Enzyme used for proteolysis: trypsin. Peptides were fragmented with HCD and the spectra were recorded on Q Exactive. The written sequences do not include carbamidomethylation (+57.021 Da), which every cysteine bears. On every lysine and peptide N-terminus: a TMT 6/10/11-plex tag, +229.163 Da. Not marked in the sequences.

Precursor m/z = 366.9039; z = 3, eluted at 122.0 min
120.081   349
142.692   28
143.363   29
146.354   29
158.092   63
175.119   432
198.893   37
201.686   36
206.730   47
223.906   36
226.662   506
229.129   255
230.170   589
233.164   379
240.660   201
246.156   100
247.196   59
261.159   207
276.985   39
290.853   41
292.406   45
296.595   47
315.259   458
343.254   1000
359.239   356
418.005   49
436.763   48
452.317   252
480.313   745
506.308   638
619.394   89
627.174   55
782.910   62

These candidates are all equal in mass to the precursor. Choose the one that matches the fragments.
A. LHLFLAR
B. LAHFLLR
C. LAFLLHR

Answer A: LHLFLAR.

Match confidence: 99%
Peaks accounted for:
343.254	b1
480.313	b2
506.308	y4
230.170	tag ion
315.259	a1
175.119	y1
233.164	internal LF-CO
359.239	y3
120.081	imm. F
229.129	y2-NH3
452.317	a2
261.159	internal LF
240.660	b2++
246.156	y2
619.394	y5
158.092	y1-NH3